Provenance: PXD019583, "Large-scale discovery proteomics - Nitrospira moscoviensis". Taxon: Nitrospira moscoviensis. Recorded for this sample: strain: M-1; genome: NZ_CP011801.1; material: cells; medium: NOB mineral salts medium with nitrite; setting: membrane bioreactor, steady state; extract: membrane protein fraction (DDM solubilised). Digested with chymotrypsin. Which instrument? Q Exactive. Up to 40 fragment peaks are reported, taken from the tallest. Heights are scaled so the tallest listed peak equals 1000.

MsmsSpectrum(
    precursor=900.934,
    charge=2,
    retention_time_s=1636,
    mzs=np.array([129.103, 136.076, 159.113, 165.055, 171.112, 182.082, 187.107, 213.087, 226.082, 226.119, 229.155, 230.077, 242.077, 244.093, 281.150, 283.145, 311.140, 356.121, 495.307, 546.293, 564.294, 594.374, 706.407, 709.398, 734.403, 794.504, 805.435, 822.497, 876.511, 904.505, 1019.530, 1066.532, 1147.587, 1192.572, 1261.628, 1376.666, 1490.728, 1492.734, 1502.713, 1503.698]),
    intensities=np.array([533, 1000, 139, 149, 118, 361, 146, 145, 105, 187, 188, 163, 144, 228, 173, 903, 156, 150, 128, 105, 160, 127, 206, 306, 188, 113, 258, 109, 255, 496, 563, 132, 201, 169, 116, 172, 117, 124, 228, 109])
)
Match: YFPRGIAVDQNDGSVY - 99%
Calculated monoisotopic mass: 1799.8479 Da
Explained intensity: 73%
Cleavages seen: 11 of 15
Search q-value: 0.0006
Protein match: Putative NHL repeat protein (NITMOv2_1342, A0A0K2G9Z7)
Position in protein: 825-840
Neutral mass: 1799.853 Da
Residues whose order the peaks leave open: Y1-F2, P3-R4, G5-I6, G13-S14
Peak identities:
182.082  y1
281.150  y2
1490.728  y14
311.140  b2
564.294  b4
734.403  b6
805.435  b7
904.505  b8
1019.530  b9
1147.587  b10
1261.628  b11
1376.666  b12
546.293  b4-18
1502.713  b14-18
1503.698  b14-17
283.145  a2
706.407  a6
876.511  a8
159.113  internal SV-28
171.112  internal GI
187.107  internal SV
230.077  internal ND
244.093  internal DQ
495.307  internal PRGIA
594.374  internal PRGIAV
136.076  imm Y